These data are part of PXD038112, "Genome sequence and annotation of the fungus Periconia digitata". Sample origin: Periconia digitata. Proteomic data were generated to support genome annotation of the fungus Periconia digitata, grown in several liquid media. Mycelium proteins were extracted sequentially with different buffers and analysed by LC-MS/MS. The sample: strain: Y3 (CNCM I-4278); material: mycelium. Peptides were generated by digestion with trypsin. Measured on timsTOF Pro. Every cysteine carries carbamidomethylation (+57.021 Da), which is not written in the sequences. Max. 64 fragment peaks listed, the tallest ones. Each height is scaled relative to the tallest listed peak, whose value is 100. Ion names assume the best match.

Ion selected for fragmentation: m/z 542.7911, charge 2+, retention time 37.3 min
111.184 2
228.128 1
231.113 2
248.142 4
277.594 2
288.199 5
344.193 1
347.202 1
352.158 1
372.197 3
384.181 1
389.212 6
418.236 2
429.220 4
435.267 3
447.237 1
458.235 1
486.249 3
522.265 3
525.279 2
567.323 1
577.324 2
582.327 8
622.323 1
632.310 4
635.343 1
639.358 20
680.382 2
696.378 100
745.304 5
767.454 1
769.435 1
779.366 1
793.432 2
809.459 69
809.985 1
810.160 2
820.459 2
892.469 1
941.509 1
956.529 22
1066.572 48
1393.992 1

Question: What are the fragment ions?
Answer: 288.20: y2, 435.27: y3, 582.33: y4, 639.36: y5, 696.38: y6, 809.46: y7, 956.53: y8, 389.21: b3, 418.24: y3-17, 622.32: y5-17, 632.31: b6-18, 779.37: b7-18, 892.47: b8-18, 248.14: a2

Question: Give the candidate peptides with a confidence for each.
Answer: {"QFLGGFFLR": "99%"}

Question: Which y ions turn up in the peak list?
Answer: y2, y3, y4, y5, y6, y7 and y8.

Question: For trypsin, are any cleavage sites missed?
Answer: No.